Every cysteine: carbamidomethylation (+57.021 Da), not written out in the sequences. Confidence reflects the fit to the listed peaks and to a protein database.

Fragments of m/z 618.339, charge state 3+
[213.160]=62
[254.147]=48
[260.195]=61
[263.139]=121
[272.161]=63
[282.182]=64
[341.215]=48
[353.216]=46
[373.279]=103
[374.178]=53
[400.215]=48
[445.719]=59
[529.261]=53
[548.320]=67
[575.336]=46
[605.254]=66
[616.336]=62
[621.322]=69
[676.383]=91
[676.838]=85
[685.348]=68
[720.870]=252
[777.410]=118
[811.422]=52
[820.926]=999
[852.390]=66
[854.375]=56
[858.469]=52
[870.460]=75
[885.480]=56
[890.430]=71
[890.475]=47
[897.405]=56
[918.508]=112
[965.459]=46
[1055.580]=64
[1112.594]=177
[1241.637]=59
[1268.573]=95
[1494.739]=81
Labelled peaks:
213.160 → b2
260.195 → y2
272.161 → int SLA
282.182 → b3-H2O
373.279 → y3
400.215 → int SLAQ
575.336 → y5
621.322 → y11^2
676.383 → y6
676.838 → y12-NH3^2
685.348 → y12^2
720.870 → y13^2
777.410 → y14^2
820.926 → y15^2
870.460 → y16^2
918.508 → y8
1055.580 → y9
1112.594 → y10
1241.637 → y11
Call: LVSLAQEGHEITSDLLK 0.99
Chemical formula: C81H137N21O28
Calculated monoisotopic mass: 1851.9942 Da
Matched intensity: 67%
Cleavages seen: 13 of 16
Precursor neutral mass: 1851.995 Da
Order taken from the database: E10-I11, S13-D14, L16-K17

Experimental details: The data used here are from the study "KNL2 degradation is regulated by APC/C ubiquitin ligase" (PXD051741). The sample was obtained from Arabidopsis thaliana. GS-tagged KNL2 was affinity-purified on IgG magnetic beads from PSB-D cell extracts, separated by SDS-PAGE, and the gel lanes were sliced and digested in-gel with trypsin. Peptides were run on a C18 nanoLC coupled to a maXis plus UHR-QTOF with DDA and CID. The sample: extract: IgG bead affinity purification, in-gel tryptic digest. For digestion, trypsin was used. MS used: maXis.